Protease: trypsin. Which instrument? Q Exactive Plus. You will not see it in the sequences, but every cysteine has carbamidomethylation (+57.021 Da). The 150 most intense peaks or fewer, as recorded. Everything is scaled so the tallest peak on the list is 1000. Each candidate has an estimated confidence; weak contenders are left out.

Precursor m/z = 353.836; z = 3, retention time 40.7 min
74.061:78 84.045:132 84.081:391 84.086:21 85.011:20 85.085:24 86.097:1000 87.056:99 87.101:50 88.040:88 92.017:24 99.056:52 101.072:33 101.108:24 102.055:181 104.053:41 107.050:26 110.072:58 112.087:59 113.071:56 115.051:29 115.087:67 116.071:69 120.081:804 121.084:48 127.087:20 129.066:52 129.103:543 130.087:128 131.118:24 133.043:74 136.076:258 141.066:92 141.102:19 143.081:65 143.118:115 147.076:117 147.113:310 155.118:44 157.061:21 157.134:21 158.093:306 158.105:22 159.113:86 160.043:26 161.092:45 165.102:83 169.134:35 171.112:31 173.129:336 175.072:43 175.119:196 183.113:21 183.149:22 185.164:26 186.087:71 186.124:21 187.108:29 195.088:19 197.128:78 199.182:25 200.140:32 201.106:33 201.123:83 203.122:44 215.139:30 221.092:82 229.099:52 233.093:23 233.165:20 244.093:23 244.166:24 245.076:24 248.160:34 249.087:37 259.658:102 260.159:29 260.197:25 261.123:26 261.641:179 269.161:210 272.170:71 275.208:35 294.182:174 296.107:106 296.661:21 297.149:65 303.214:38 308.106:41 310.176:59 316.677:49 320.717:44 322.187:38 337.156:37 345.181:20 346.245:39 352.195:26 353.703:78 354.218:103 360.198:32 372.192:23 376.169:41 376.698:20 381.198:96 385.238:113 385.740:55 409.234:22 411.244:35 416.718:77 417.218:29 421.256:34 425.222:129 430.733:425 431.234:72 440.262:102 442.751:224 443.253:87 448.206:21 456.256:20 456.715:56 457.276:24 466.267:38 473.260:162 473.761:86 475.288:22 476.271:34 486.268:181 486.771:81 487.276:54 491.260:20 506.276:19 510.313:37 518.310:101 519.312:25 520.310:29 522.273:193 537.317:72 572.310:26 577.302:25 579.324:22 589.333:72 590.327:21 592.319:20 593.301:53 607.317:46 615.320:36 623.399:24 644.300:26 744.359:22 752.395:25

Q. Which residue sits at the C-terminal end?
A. Residue: lysine (K).

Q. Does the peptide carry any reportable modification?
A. No, nothing to report.

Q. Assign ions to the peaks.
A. 74.061 = y1^2 | 84.045 = immonium E-H2O | 84.081 = immonium K-NH3 | 85.085 = immonium K-NH3 isotope | 87.056 = immonium N | 101.108 = immonium K | 102.055 = immonium E | 120.081 = immonium F | 121.084 = immonium F isotope | 129.103 = y1-H2O | 130.087 = y1-NH3 | 133.043 = immonium C(cam) | 136.076 = immonium Y | 147.113 = y1 | 275.208 = y2 | 308.106 = b2 | 346.245 = y3 | 376.698 = y6^2 | 448.206 = y7-NH3^2 | 456.715 = y7^2 | 457.276 = y4-H2O | 475.288 = y4 | 572.310 = y5-NH3 | 589.333 = y5 | 752.395 = y6

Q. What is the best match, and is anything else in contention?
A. FCYNEAKK - firm, 99%